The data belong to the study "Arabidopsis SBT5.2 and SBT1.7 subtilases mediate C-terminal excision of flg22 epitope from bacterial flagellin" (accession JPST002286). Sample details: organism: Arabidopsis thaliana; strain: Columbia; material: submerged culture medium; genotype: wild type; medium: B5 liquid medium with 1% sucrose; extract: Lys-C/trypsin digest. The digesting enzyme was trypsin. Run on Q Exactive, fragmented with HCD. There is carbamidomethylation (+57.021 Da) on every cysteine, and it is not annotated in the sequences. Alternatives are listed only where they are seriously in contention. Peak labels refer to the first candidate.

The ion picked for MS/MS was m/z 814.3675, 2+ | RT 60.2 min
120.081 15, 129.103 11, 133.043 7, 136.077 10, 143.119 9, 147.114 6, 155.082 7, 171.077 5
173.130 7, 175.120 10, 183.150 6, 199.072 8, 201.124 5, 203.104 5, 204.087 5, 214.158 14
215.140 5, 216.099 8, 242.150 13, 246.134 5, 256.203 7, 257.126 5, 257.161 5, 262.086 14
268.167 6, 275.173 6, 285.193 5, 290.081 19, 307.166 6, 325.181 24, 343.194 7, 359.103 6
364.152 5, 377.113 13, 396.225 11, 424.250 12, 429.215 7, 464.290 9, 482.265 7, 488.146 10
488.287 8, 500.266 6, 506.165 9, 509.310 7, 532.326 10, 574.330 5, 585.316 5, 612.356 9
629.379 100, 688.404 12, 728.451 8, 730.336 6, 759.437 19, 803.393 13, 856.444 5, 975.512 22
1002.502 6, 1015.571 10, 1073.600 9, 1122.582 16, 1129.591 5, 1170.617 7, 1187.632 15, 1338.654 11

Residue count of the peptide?
13 residues long.

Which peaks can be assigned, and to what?
175.12 y1 +R | 532.33 y4 +PFL | 629.38 y5 +P | 728.45 y6 +V | 975.51 y8 +CS | 1122.58 y9 +F | 1338.65 y11 +SE | 290.08 b2 +CE | 377.11 b3 +S | 612.36 y5-NH3 | 359.10 b3-H2O | 488.15 b4-H2O | 133.04 a1 | 262.09 a2 | 364.15 int SEF | 120.08 imm F

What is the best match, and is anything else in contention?
CESEFCSVPPFLR (99%)

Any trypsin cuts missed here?
No.

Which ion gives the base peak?
m/z 629.379 is assigned as y5, that is, the last 5 residues (PPFLR), charge 1+.

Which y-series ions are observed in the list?
y1, y4, y5, y6, y8, y9 and y11.